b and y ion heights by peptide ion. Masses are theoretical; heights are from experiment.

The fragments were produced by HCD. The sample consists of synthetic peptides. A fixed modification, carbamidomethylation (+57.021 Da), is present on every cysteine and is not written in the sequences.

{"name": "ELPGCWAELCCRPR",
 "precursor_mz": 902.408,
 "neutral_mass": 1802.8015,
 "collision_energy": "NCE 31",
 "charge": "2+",
 "moz": [175.119, 272.172, 428.273, 531.253, 624.292, 704.308, 743.318, 781.345, 814.355, 837.887, 861.418, 1061.498, 1532.644],
 "h": [5, 9, 3, 3, 4, 5, 3, 100, 4, 37, 6, 3, 5],
 "ann": ["y1", "y2", "y3", "y8++", "y9++", "y10++", "b6", "y12++", "b7", "y13++", "y6", "y8", "b12"]}

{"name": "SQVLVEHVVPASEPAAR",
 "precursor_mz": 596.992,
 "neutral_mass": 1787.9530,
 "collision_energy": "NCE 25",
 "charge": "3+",
 "moz": [175.119, 207.627, 216.098, 246.156, 315.166, 315.664, 317.193, 397.214, 399.709, 414.246, 428.250, 446.748, 449.243, 496.282, 527.319, 543.289, 544.809, 567.307, 580.327, 623.843, 630.321, 631.828, 656.361, 681.362, 688.364, 701.358, 737.904, 787.438, 793.420, 798.410, 851.468, 892.489, 897.479, 991.557, 996.547, 1133.606, 1159.647, 1246.679, 1262.649, 1375.722],
 "h": [1, 4, 52, 1, 16, 1, 1, 8, 70, 19, 3, 20, 3, 6, 1, 4, 2, 4, 1, 1, 17, 6, 1, 11, 1, 9, 40, 65, 8, 100, 1, 25, 10, 31, 3, 1, 1, 1, 1, 1],
 "ann": ["y1", "y4++", "b2", "y2", "b3", "y6++", "y3", "b7++", "y8++", "y4", "b4", "b8++", "y9++", "b9++", "b5", "y5", "b10++", "y11++", "b11++", "b12++", "y6", "y12++", "b6", "y13++", "b13++", "y7", "y14++", "y15++", "b7", "y8", "y16++", "b8", "y9", "b9", "y10", "y11", "b11", "b12", "y12", "b13"]}

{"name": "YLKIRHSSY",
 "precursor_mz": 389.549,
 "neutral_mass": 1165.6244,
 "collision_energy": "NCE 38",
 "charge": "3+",
 "moz": [182.081, 269.113, 445.746, 493.204, 518.334, 649.305, 674.435, 762.389, 890.484],
 "h": [100, 35, 21, 12, 16, 31, 6, 95, 22],
 "ann": ["y1", "y2", "y7++", "y4", "b4", "y5", "b5", "y6", "y7"]}

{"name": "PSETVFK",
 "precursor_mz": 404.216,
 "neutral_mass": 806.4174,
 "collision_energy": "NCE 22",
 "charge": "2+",
 "moz": [147.113, 185.092, 294.181, 314.135, 393.250, 415.182, 494.297, 514.251, 623.340, 661.319, 710.372],
 "h": [22, 18, 24, 6, 4, 8, 11, 9, 30, 7, 100],
 "ann": ["y1", "b2", "y2", "b3", "y3", "b4", "y4", "b5", "y5", "b6", "y6"]}

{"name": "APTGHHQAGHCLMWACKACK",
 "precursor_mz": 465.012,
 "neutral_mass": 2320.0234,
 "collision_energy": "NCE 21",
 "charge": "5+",
 "moz": [147.113, 169.097, 232.616, 301.146, 308.479, 332.158, 333.657, 365.175, 369.175, 378.181, 385.502, 423.196, 443.197, 462.215, 464.225, 497.734, 506.276, 527.735, 528.903, 531.570, 574.256, 584.277, 619.942, 664.293, 666.306, 718.318, 737.343],
 "h": [7, 53, 5, 11, 12, 18, 8, 8, 6, 17, 11, 9, 46, 100, 23, 24, 13, 40, 11, 21, 21, 31, 23, 39, 17, 14, 15],
 "ann": ["y1", "b2", "b5++", "b6++", "y7+++", "b10+++", "y5++", "b7++", "y6++", "y3", "b11+++", "b12+++", "y10+++", "y7++", "b5", "b10++", "y4", "y8++", "b14+++", "y13+++", "y14+++", "y9++", "y15+++", "y10++", "y5", "y18+++", "y6"]}

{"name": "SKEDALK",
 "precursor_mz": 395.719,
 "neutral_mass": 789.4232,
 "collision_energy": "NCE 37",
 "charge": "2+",
 "moz": [147.113, 216.134, 260.197, 331.234, 345.177, 446.261, 460.204, 531.241, 575.304],
 "h": [100, 22, 30, 18, 11, 16, 10, 7, 39],
 "ann": ["y1", "b2", "y2", "y3", "b3", "y4", "b4", "b5", "y5"]}

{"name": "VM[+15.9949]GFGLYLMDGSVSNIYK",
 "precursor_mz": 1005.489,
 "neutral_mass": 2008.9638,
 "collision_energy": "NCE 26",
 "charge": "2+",
 "moz": [147.113, 247.111, 304.133, 310.176, 423.260, 451.201, 508.222, 537.303, 621.307, 624.335, 695.340, 723.404, 784.370, 810.436, 853.927, 867.457, 882.437, 897.454, 955.955, 982.484, 1028.494, 1113.525, 1143.521, 1226.609, 1287.575, 1386.643, 1389.672, 1502.756, 1559.777, 1706.846, 1763.867],
 "h": [9, 34, 25, 36, 7, 24, 11, 12, 42, 36, 2, 12, 36, 6, 2, 48, 18, 31, 14, 70, 17, 100, 13, 93, 2, 3, 95, 13, 38, 5, 18],
 "ann": ["y1", "b2", "b3", "y2", "y3", "b4", "b5", "y4", "b6", "y5", "y12++", "y6", "b7", "y7", "y15++", "y8", "y16++", "b8", "y17++", "y9", "b9", "y10", "b10", "y11", "b12", "b13", "y12", "y13", "y14", "y15", "y16"]}

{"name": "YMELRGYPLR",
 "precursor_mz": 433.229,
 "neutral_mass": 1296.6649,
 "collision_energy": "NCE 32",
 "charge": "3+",
 "moz": [175.119, 193.132, 288.203, 295.111, 375.684, 381.224, 385.256, 424.154, 437.767, 502.288, 548.319, 567.808, 605.341, 750.360],
 "h": [23, 1, 2, 1, 1, 3, 11, 1, 43, 65, 2, 100, 13, 5],
 "ann": ["y1", "y3++", "y2", "b2", "b6++", "y6++", "y3", "b3", "y7++", "y8++", "y4", "y9++", "y5", "b6"]}

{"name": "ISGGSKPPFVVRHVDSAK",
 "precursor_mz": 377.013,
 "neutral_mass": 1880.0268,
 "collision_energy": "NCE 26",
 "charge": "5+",
 "moz": [147.113, 201.123, 305.182, 406.722, 418.903, 420.209, 451.254, 456.257, 493.953, 505.791, 541.970, 555.302, 560.978, 579.325, 627.851, 656.336, 676.378],
 "h": [44, 16, 19, 7, 14, 14, 40, 24, 6, 42, 51, 11, 66, 19, 45, 10, 100],
 "ann": ["y1", "b2", "y3", "y7++", "y11+++", "y4", "y12+++", "y8++", "y13+++", "y9++", "y15+++", "b16+++", "y16+++", "y10++", "y11++", "y6", "y12++"]}